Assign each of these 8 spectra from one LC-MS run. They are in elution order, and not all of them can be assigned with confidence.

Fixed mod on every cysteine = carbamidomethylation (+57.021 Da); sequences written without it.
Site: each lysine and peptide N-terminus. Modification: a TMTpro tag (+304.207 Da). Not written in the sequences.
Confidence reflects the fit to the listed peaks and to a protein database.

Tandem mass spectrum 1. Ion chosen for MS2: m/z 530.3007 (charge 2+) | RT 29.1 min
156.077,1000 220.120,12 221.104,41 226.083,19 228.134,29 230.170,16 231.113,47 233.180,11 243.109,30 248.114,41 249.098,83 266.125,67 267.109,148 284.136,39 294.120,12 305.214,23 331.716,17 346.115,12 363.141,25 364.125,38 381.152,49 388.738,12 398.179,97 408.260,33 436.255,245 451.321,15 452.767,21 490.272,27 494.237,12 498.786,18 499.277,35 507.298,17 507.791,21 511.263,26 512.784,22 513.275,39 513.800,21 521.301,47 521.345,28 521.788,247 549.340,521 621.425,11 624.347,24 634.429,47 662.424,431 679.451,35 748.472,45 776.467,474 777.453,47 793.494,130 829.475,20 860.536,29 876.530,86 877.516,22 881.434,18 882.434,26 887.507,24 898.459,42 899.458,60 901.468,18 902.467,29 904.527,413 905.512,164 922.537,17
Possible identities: {"MILNGAH": "70%", "something unlisted": "30%"}
Observed mass: 1058.587 Da
Explained peaks:
156.077: y1
284.136: y3
398.179: y4
511.263: y5
624.347: y6
436.255: b1
549.340: b2
662.424: b3
776.467: b4
904.527: b6
266.125: y3-H2O
381.152: y4-NH3
494.237: y5-NH3
887.507: b6-NH3
408.260: a1
521.345: a2
634.429: a3
748.472: a4
876.530: a6
521.301: precursor-H2O++
521.788: precursor-NH3++
228.134: internal LN
243.109: internal NGA
305.214: cleaved tag

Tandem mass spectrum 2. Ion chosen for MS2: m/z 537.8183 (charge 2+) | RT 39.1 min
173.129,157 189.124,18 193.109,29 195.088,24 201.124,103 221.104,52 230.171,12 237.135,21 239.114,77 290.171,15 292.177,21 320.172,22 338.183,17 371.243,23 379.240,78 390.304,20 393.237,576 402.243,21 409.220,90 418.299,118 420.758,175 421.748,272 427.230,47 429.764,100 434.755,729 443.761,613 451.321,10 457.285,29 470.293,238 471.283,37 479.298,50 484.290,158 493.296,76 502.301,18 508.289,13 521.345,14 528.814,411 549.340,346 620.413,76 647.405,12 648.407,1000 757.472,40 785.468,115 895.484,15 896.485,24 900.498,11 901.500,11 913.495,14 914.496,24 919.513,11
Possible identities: {"LMVHTVA": "98%"}
Bond coverage: 6 of 6; Taxon: Mus musculus; Observed mass: 1073.622 Da
Explained peaks:
189.124: y2
290.171: y3
427.230: y4
418.299: b1
549.340: b2
648.407: b3
785.468: b4
393.237: b4++
443.761: b5++
493.296: b6++
409.220: y4-H2O
508.289: y5-H2O
320.172: y6-H2O++
434.755: b5-H2O++
484.290: b6-H2O++
390.304: a1
521.345: a2
620.413: a3
757.472: a4
528.814: precursor-H2O++
173.129: internal TV-CO
201.124: internal TV
221.104: internal HT-H2O
237.135: internal VH
239.114: internal HT
338.183: internal VHT

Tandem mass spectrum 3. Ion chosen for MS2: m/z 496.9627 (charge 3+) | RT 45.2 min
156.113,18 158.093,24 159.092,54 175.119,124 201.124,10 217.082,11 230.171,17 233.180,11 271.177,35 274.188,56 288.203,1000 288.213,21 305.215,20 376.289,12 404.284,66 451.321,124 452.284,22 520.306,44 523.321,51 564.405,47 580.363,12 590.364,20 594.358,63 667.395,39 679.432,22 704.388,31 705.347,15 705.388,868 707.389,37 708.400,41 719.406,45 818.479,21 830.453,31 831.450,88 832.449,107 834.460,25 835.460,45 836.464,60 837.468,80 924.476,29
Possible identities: {"FAANTDLK picked at isotope +1": "90%"}
Bond coverage: 7 of 7; Taxon: Mus musculus; Observed mass: 1487.866 Da (M+1 peak)
Explained peaks:
451.321: y1
564.405: y2
679.432: y3
452.284: b1
523.321: b2
594.358: b3
708.400: b4
924.476: b6
305.215: cleaved tag

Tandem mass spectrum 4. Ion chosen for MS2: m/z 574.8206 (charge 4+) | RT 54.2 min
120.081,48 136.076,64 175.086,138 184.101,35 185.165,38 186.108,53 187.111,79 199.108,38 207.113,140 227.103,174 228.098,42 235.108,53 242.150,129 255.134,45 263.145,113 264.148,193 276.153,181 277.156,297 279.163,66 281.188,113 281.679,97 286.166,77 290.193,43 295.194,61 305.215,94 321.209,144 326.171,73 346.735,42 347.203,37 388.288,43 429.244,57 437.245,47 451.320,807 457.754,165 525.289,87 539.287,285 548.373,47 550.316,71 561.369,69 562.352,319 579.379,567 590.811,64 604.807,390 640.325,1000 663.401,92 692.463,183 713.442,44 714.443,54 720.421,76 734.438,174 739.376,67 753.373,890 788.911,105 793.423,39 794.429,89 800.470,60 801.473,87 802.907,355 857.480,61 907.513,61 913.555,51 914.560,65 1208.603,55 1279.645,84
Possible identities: {"ASVGTHGYMAPEVLQK": "98%"}
Bond coverage: 11 of 15; Observed mass: 2295.253 Da
Explained peaks:
451.320: y1
579.379: y2
290.193: y2++
692.463: y3
346.735: y3++
562.352: b3
720.421: b5
857.480: b6
429.244: b6++
457.754: b7++
539.287: b8++
1208.603: b9
604.807: b9++
1279.645: b10
640.325: b10++
753.373: b12++
802.907: b13++
561.369: y2-H2O
281.679: y2-NH3++
199.108: internal PE-CO
227.103: internal PE
242.150: internal LQ
326.171: internal PEV
136.076: imm Y
305.215: cleaved tag

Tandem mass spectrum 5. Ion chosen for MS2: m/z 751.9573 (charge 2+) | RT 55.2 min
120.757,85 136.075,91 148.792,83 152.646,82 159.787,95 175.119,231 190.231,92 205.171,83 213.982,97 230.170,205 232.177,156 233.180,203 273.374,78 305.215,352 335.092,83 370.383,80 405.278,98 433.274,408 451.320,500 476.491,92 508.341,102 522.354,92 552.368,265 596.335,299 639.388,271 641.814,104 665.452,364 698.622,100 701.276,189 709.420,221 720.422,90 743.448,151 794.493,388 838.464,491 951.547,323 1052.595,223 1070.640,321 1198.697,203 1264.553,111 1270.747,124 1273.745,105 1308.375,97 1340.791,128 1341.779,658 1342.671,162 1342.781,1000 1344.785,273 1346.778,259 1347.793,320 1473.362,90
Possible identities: {"QYLELTK": "99%"}
Bond coverage: 6 of 6; Taxon: Mus musculus; Observed mass: 1501.900 Da
Explained peaks:
451.320: y1
552.368: y2
665.452: y3
794.493: y4
1070.640: y6
433.274: b1
596.335: b2
709.420: b3
838.464: b4
951.547: b5
1052.595: b6
405.278: a1
743.448: precursor-NH3++
136.075: imm Y
305.215: cleaved tag

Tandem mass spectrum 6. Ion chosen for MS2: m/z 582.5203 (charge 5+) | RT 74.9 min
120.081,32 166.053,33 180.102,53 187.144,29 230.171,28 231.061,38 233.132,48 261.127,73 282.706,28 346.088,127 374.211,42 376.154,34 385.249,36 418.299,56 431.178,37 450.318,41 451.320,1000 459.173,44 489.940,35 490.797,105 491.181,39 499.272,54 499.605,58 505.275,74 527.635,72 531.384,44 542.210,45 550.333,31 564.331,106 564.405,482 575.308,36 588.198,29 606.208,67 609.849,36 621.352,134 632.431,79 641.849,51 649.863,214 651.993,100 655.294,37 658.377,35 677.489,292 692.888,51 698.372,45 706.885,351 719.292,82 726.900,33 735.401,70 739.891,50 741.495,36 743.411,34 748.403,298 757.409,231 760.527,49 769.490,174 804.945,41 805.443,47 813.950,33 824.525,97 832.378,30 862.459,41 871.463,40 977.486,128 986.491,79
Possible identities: {"IITHPNFNGNTLDN(+0.98)DIM(+15.99)LIK": "95%"}
Bond coverage: 17 of 19; Taxon: Sus scrofa; Observed mass: 2907.565 Da
Explained peaks:
451.320: y1
564.405: y2
282.706: y2++
677.489: y3
824.525: y4
641.849: y8++
418.299: b1
531.384: b2
632.431: b3
769.490: b4
385.249: b4++
490.797: b6++
564.331: b7++
621.352: b8++
649.863: b9++
706.885: b10++
757.409: b11++
813.950: b12++
871.463: b13++
986.491: b15++
760.527: y4-CH4SO
609.849: y8-CH4SO++
698.372: b10-NH3++
748.403: b11-H2O++
804.945: b12-H2O++
805.443: b12-NH3++
862.459: b13-H2O++
977.486: b15-H2O++
741.495: a4
231.061: internal DN(+0.98)
233.132: internal IM(+15.99)-CO
261.127: internal IM(+15.99)
346.088: internal DN(+0.98)D
374.211: internal IM(+15.99)L
376.154: internal DIM(+15.99)
459.173: internal LDN(+0.98)D
491.181: internal N(+0.98)DIM(+15.99)
120.081: imm F

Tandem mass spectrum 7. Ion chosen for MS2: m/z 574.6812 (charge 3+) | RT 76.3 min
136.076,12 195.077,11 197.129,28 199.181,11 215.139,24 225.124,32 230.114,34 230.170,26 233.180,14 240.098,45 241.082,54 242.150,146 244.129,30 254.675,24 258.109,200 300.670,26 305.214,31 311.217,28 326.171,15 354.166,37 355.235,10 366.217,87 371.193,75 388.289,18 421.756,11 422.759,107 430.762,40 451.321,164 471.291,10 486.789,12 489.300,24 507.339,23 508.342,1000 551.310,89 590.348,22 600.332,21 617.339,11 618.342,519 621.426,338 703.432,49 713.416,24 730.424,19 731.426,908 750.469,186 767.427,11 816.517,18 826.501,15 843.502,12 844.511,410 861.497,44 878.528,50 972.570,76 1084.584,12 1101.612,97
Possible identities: {"PSEILQELGK": "99%"}
Bond coverage: 8 of 9; Taxon: Mus musculus; Observed mass: 1721.022 Da
Explained peaks:
451.321: y1
508.342: y2
254.675: y2++
621.426: y3
311.217: y3++
750.469: y4
878.528: y5
489.300: b2
618.342: b3
731.426: b4
844.511: b5
972.570: b6
1101.612: b7
861.497: y5-NH3
430.762: y5-H2O++
471.291: b2-H2O
600.332: b3-H2O
713.416: b4-H2O
826.501: b5-H2O
1084.584: b7-NH3
590.348: a3
703.432: a4
816.517: a5
230.114: internal QE-CO
240.098: internal QE-H2O
242.150: internal LQ
258.109: internal QE
355.235: internal ILQ
371.193: internal LQE
305.214: cleaved tag

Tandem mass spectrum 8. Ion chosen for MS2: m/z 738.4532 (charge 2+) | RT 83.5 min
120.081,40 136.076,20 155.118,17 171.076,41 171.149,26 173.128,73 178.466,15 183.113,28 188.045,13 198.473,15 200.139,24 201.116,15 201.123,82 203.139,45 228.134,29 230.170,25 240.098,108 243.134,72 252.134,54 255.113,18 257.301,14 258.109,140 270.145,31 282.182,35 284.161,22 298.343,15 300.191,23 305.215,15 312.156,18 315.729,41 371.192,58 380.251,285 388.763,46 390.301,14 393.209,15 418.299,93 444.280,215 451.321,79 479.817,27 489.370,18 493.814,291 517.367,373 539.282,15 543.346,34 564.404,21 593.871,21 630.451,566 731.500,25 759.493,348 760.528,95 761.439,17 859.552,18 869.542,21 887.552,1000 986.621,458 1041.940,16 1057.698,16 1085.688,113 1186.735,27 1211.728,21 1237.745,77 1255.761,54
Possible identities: {"LVLEQVVTSIA": "99%"}
Bond coverage: 9 of 10; Taxon: Mus musculus; Observed mass: 1474.892 Da
Explained peaks:
203.139: y2
418.299: b1
517.367: b2
630.451: b3
759.493: b4
887.552: b5
986.621: b6
1085.688: b7
1186.735: b8
869.542: b5-H2O
1255.761: b9-H2O
390.301: a1
489.370: a2
731.500: a4
859.552: a5
1057.698: a7
173.128: internal VT-CO
183.113: internal VT-H2O
200.139: internal QV-CO
201.123: internal VT
228.134: internal QV
240.098: internal EQ-H2O
243.134: internal LE
258.109: internal EQ
282.182: internal VVT-H2O
300.191: internal VVT
371.192: internal LEQ
305.215: cleaved tag

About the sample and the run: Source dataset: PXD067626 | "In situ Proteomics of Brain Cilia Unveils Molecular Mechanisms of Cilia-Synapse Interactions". The sample is from Mus musculus. Recorded for this sample: extract: streptavidin-enriched biotinylated proteins; fraction: fraction 7. Enzyme used for proteolysis: trypsin. Fragmented using HCD.